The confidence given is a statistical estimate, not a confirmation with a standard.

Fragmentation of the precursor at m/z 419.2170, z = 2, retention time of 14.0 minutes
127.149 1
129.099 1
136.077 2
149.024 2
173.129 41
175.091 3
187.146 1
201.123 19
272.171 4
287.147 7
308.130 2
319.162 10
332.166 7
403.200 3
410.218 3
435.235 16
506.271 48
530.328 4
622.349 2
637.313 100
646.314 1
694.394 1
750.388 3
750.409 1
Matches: {"SLMAYPR": "99%"}
Molecular formula: C37H60N10O10S
Monoisotopic mass: 836.4215 Da
Precursor error: -2.4 ppm
Intensity explained: 88%
Bond coverage: 4 of 6
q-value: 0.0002
Neutral mass: 836.419 Da
Order not fixed by the main ion series: S1-L2, P6-R7
Assignments: y2 = 272.171; y3 = 435.235; y4 = 506.271; y5 = 637.313; y5(2+) = 319.162; b2 = 201.123; b3 = 332.166; b4 = 403.200; a2 = 173.129; immonium Y = 136.077

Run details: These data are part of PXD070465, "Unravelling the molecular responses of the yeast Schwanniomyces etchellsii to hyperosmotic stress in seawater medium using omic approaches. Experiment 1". Sample conditions: organism: Schwanniomyces etchellsii; strain: CECT 11406; material: yeast cells. Proteolytic enzyme: trypsin. Analysis was carried out on TripleTOF 6600+.